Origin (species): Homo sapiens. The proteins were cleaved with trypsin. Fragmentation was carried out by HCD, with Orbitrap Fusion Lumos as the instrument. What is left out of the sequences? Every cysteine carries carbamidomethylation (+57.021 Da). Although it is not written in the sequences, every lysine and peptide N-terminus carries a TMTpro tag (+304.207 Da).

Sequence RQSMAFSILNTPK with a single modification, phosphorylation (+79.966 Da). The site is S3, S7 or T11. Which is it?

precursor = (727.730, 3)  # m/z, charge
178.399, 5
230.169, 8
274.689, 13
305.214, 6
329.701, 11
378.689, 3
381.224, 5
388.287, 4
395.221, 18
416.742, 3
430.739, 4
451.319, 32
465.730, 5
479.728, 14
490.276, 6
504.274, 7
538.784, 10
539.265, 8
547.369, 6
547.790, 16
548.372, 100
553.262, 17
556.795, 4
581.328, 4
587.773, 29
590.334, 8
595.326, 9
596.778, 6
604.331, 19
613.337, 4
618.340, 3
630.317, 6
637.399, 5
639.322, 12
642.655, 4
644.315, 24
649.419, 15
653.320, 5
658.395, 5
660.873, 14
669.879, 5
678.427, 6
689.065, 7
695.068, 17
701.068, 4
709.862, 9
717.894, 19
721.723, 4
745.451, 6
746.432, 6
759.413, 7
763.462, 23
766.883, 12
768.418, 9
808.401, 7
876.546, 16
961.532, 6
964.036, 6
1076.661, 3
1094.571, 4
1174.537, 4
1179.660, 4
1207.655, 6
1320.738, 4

The ion evidence from b3^2 at 378.689, b5^2 at 479.728 and b6^2 at 553.262 matches a modified S3 and not a modification on S7. Evidence: b6^2 at 553.262, y4 at 763.462 and y5 at 876.546. Fits S3. Does not fit T11. site: S3 | peptide: RQS(+79.97)MAFSILNTPK.

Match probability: 99%
Peak annotations:
- 451.319: y1
- 548.372: y2
- 274.689: y2^2
- 649.419: y3
- 763.462: y4
- 876.546: y5
- 1076.661: y7
- 378.689: b3^2
- 479.728: b5^2
- 553.262: b6^2
- 596.778: b7^2
- 653.320: b8^2
- 709.862: b9^2
- 766.883: b10^2
- 745.451: y4-H2O
- 746.432: y4-NH3
- 658.395: b3-H3PO4
- 329.701: b3-H3PO4^2
- 395.221: b4-H3PO4^2
- 430.739: b5-H3PO4^2
- 504.274: b6-H3PO4^2
- 1094.571: b7-H3PO4
- 1174.537: b7-H2O
- 547.790: b7-H3PO4^2
- 587.773: b7-H2O^2
- 1207.655: b8-H3PO4
- 604.331: b8-H3PO4^2
- 644.315: b8-H2O^2
- 1320.738: b9-H3PO4
- 660.873: b9-H3PO4^2
- 717.894: b10-H3PO4^2
- 768.418: b11-H3PO4^2
- 808.401: b11-H2O^2
- 695.068: prec-H3PO4^3
- 721.723: prec-H2O^3
- 305.214: cleaved tag